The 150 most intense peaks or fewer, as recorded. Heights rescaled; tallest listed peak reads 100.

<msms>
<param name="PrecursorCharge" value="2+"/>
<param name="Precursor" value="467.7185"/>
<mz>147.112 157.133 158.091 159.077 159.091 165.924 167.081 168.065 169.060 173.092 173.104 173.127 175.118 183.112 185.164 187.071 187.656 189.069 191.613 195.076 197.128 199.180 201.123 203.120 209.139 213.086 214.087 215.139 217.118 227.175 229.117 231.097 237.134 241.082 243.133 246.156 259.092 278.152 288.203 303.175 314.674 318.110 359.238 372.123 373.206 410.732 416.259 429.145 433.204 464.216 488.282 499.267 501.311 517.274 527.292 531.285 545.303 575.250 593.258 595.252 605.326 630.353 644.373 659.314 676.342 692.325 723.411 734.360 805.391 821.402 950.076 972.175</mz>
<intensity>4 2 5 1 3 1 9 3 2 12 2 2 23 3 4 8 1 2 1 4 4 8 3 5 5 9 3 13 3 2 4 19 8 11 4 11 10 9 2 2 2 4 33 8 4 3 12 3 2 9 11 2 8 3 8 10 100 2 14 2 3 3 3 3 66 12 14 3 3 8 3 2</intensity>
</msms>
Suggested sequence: EEMGELAR
Posterior probability: 0.99
Mods: none
Formula: C37H63N11O15S
Precursor error: -0.1 ppm
Order not fixed by the main ion series: none
Ion assignments:
ion	m/z
y1-NH3	158.091
int. GE-CO	159.077
int. GE-H2O	169.060
y1	175.118
int. GE	187.071
int. MG	189.069
int. EL-CO	215.139
a2	231.097
b2-H2O	241.082
int. EL	243.133
y2	246.156
b2	259.092
int. EMG	318.110
y3	359.238
b3-H2O	372.123
b4-H2O	429.145
y4	488.282
y5-H2O	527.292
y5	545.303
y6-NH3	659.314
y6	676.342
y7	805.391

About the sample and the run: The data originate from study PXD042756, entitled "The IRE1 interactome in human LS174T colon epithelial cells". Taxon: Homo sapiens. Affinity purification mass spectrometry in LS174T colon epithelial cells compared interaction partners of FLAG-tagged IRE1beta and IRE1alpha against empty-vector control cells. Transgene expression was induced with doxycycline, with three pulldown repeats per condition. The sample: strain: LS174T; material: colon epithelial cell line. Cleaved with trypsin. Mass spectrometer: Q Exactive. Fragment m/z values are singly charged equivalents where a charge could be assigned, and as recorded otherwise.